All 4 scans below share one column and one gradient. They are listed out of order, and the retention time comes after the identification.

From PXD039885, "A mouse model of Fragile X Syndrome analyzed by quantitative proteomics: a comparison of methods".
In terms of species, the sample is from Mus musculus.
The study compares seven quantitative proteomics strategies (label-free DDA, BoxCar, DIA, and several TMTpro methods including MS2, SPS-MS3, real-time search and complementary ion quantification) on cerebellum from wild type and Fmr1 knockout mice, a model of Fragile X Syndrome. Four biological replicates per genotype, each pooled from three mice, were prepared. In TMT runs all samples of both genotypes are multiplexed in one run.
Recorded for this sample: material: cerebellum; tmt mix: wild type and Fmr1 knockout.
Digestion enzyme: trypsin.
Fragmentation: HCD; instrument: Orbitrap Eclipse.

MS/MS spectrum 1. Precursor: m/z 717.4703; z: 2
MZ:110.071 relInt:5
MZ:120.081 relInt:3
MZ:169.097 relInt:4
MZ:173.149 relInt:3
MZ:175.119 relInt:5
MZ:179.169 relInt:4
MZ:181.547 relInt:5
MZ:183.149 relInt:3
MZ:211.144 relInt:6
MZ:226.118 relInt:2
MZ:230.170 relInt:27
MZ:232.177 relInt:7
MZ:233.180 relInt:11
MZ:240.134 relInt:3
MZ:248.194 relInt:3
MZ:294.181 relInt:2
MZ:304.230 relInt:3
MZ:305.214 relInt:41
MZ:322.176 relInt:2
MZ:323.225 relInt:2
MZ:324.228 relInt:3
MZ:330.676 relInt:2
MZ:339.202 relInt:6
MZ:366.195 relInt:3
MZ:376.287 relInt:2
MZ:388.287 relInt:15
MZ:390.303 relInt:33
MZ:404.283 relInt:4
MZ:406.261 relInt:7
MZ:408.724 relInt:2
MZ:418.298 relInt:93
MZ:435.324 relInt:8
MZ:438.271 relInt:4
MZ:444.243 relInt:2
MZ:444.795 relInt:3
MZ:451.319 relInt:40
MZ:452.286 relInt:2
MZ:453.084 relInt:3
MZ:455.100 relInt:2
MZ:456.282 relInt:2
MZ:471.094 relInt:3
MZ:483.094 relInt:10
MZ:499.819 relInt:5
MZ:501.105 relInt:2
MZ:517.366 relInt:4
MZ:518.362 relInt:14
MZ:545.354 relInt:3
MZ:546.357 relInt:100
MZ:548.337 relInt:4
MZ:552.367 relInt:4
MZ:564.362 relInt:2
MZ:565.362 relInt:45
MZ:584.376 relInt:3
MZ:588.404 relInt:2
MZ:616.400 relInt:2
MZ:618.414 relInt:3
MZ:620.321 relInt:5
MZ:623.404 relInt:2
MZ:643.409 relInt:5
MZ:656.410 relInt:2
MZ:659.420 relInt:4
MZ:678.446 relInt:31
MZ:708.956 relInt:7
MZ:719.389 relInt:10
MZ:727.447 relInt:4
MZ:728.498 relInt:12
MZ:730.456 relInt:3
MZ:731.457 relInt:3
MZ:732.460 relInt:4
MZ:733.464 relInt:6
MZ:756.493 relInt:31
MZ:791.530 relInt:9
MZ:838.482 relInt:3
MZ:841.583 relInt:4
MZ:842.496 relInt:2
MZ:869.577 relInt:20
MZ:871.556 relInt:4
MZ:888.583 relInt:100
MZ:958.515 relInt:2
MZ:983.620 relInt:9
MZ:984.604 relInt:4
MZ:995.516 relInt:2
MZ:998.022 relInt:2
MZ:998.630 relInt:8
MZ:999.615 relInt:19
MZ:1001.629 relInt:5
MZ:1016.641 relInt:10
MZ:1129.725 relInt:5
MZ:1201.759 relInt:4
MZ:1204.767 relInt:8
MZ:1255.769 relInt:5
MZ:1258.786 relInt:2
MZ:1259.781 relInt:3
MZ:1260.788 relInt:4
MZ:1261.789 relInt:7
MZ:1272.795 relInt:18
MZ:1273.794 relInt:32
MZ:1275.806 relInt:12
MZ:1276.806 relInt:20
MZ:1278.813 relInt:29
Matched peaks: y1 at 451.32 | y2 at 565.36 | y3 at 678.45 | y4 at 791.53 | y5 at 888.58 | y5(2+) at 444.80 | y6 at 1016.64 | b1 at 418.30 | b2 at 546.36 | b3 at 643.41 | b4 at 756.49 | b5 at 869.58 | b6 at 983.62 | y2-NH3 at 548.34 | y5-NH3 at 871.56 | y6-NH3 at 999.62 | a1 at 390.30 | a2 at 518.36 | a4 at 728.50 | a5 at 841.58 | parent-NH3(2+) at 708.96 | int(PL-CO) at 183.15 | int(PL) at 211.14 | int(QP) at 226.12 | int(PLL) at 324.23 | int(QPL) at 339.20 | int(PLLN) at 438.27 | int(QPLL) at 452.29 | cleaved tag at 305.21
Rank 1: [TMTpro]-LQPLLNK[TMTpro] [very high]
Retention time: 46.5 min

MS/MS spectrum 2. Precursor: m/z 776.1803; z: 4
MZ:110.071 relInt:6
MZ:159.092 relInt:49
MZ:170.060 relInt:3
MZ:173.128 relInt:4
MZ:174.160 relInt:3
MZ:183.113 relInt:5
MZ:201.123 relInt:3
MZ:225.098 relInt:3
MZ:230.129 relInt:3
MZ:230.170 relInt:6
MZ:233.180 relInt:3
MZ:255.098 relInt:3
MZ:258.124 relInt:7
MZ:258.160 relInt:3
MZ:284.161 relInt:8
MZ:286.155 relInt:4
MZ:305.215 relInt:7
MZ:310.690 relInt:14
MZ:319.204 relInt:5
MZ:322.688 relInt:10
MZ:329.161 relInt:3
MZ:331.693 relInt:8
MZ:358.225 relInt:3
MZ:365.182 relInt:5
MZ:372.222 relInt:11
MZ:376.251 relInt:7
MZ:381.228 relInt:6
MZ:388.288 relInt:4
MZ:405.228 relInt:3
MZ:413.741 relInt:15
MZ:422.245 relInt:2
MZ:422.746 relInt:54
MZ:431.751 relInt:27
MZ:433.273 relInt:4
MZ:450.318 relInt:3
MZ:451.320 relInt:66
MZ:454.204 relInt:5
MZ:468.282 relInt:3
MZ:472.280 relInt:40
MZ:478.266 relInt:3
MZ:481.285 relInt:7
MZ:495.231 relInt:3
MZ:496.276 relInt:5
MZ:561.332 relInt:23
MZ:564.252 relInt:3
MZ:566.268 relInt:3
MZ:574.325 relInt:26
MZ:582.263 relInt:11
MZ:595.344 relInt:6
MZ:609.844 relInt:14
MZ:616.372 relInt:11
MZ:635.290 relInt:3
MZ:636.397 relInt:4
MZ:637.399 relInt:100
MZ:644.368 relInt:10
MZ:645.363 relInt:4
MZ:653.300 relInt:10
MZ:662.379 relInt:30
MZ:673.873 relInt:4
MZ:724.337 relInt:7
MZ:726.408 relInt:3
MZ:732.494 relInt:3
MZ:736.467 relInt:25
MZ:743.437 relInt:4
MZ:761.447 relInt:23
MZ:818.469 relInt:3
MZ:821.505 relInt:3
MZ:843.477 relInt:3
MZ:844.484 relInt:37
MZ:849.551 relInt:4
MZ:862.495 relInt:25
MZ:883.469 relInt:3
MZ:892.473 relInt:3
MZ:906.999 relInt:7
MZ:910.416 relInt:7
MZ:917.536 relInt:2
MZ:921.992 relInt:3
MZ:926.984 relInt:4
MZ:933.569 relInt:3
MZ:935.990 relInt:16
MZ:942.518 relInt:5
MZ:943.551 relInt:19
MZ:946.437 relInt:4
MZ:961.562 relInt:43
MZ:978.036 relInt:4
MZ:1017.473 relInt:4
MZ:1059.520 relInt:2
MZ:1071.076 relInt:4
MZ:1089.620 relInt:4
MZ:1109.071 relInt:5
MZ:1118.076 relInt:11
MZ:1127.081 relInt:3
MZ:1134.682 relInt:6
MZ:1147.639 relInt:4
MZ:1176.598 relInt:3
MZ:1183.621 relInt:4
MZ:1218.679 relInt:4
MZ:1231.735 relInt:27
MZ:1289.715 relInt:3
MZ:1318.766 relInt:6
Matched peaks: y1 at 451.32 | y2 at 637.40 | y2(2+) at 319.20 | y3 at 736.47 | y4 at 849.55 | y7 at 1134.68 | y8 at 1231.74 | y8(2+) at 616.37 | y9 at 1318.77 | y15(2+) at 907.00 | y16(2+) at 942.52 | y17(2+) at 978.04 | y18(2+) at 1071.08 | b1 at 376.25 | b2 at 433.27 | b3 at 561.33 | b4 at 662.38 | b5 at 761.45 | b6 at 862.50 | b7 at 961.56 | b8 at 1147.64 | b9 at 1218.68 | b10 at 1289.72 | b16(2+) at 892.47 | b17(2+) at 935.99 | b21(2+) at 1127.08 | b22(2+) at 1183.62 | y2-NH3(2+) at 310.69 | y5-NH3 at 933.57 | b4-H2O at 644.37 | b5-H2O at 743.44 | b6-H2O at 844.48 | b7-H2O at 943.55 | b16-H2O(2+) at 883.47 | b17-H2O(2+) at 926.98 | b21-H2O(2+) at 1118.08 | int(TV-CO) at 173.13 | int(TV-H2O) at 183.11 | int(TV) at 201.12 | int(HS) at 225.10 | int(WA-CO) at 230.13 | int(WA) at 258.12 | int(VW-CO) at 258.16 | int(VW) at 286.16 | int(WAA) at 329.16 | int(PPSTL) at 496.28 | int(PPSTLV) at 595.34 | imm H at 110.07 | imm W at 159.09 | cleaved tag at 305.22
Rank 1: [TMTpro]-AGQTVTVWAAGAGATHSPPSTLVWK[TMTpro] [very high]
Retention time: 51.4 min

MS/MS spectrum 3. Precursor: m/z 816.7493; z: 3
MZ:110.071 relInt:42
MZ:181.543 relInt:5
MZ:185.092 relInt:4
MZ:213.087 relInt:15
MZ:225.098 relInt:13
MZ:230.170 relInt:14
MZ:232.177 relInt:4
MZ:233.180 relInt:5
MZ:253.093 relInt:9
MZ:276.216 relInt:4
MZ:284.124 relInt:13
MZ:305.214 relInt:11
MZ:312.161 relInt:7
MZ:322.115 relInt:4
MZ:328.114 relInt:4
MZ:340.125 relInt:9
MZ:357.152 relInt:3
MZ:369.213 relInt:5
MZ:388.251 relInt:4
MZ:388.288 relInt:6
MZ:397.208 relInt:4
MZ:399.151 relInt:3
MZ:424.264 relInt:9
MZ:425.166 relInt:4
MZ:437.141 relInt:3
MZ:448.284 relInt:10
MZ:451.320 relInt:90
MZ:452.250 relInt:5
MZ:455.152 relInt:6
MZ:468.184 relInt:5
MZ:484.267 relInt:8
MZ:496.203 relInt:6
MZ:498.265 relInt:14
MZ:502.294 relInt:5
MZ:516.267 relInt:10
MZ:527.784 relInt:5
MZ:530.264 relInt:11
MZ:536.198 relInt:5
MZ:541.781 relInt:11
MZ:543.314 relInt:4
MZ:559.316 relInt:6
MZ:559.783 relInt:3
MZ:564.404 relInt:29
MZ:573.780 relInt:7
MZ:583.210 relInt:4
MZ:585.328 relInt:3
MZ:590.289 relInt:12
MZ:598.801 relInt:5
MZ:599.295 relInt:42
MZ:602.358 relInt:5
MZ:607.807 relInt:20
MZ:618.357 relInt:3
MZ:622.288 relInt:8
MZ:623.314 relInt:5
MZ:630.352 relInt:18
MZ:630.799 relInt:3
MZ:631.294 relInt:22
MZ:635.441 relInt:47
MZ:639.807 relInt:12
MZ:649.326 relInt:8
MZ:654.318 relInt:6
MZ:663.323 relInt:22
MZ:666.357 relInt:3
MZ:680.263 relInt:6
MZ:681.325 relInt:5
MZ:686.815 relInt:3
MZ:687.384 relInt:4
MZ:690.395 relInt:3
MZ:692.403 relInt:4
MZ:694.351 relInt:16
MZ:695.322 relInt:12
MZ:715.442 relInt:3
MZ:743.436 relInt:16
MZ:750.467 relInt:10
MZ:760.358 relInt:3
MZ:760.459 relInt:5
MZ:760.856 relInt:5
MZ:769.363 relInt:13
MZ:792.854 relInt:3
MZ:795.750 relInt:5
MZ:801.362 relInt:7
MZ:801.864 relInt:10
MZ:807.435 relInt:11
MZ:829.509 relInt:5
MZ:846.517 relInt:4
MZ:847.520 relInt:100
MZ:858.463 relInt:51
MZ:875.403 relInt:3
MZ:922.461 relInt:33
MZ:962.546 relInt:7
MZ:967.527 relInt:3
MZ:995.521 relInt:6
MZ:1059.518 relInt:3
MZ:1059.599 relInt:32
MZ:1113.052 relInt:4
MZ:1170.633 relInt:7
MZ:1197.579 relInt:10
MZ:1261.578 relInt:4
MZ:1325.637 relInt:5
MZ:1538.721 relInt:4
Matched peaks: y1 at 451.32 | y2 at 564.40 | y3 at 635.44 | y4 at 750.47 | y5 at 847.52 | y5(2+) at 424.26 | y6 at 962.55 | y7 at 1059.60 | b1 at 452.25 | b3 at 623.31 | b4 at 694.35 | b5 at 807.44 | b6 at 922.46 | b7 at 1059.52 | b7(2+) at 530.26 | b8(2+) at 573.78 | b9 at 1261.58 | b9(2+) at 631.29 | b10(2+) at 695.32 | b12(2+) at 801.36 | y5-H2O at 829.51 | y8-NH3 at 1170.63 | y8-H2O(2+) at 585.33 | b2-CH4SO at 502.29 | b3-CH4SO at 559.32 | b4-CH4SO at 630.35 | b5-CH4SO at 743.44 | b6-CH4SO at 858.46 | b7-CH4SO at 995.52 | b9-CH4SO at 1197.58 | b9-H2O(2+) at 622.29 | b10-CH4SO at 1325.64 | b10-NH3(2+) at 686.82 | b12-NH3(2+) at 792.85 | a4 at 666.36 | int(PD-CO) at 185.09 | int(PD) at 213.09 | int(HS) at 225.10 | int(DH) at 253.09 | int(PDA) at 284.12 | int(DHS-H2O) at 322.12 | int(DPD) at 328.11 | int(DHS) at 340.13 | int(PDAI) at 397.21 | int(DPDA) at 399.15 | int(PDPD) at 425.17 | int(DHSD) at 455.15 | int(HSDQ) at 468.18 | int(PDPDA) at 496.20 | imm H at 110.07 | cleaved tag at 305.21 | b12(2+) isotope at 801.86
Rank 1: [TMTpro]-M[Oxidation]NGALDHSDQPDPDAIK[TMTpro] [very high]
Retention time: 33.4 min

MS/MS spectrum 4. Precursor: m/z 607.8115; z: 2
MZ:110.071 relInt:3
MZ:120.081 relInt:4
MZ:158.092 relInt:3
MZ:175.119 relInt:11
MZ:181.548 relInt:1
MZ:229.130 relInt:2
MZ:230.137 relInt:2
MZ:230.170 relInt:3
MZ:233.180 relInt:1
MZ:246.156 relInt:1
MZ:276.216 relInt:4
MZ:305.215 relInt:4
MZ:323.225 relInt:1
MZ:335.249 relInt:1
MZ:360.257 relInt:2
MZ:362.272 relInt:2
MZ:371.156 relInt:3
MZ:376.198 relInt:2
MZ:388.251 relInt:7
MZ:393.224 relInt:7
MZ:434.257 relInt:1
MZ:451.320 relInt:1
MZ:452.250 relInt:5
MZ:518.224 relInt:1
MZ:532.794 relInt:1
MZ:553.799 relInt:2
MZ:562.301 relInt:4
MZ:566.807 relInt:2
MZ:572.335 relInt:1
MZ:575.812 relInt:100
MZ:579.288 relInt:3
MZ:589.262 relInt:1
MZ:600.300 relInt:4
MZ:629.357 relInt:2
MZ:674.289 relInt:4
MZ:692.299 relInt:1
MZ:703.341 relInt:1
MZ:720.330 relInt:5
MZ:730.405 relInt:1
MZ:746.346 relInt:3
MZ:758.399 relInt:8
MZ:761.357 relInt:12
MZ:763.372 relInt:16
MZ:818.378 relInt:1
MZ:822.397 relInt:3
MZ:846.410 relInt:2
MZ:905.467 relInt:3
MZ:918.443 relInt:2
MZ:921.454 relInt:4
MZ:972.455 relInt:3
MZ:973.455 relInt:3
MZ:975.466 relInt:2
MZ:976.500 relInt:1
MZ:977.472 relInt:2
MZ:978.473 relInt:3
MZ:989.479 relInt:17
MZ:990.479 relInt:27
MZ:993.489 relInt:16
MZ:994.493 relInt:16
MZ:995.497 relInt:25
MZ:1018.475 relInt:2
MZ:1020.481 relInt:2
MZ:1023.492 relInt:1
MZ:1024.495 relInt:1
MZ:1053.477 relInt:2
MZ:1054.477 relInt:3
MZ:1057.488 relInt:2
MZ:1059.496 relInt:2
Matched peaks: y1 at 175.12 | y2 at 246.16 | y3 at 393.22 | y5 at 579.29 | y7 at 763.37 | b1 at 452.25 | b5 at 822.40 | y1-NH3 at 158.09 | y2-NH3 at 229.13 | y3-NH3 at 376.20 | y7-NH3 at 746.35 | b3-CH4SO at 572.34 | b4-CH4SO at 629.36 | b5-CH4SO at 758.40 | b6-CH4SO at 905.47 | b7-CH4SO at 976.50 | parent-CH4SO(2+) at 575.81 | imm F at 120.08 | cleaved tag at 305.22
Rank 1: [TMTpro]-M[Oxidation]PSGEFAR [very high]
Retention time: 27.7 min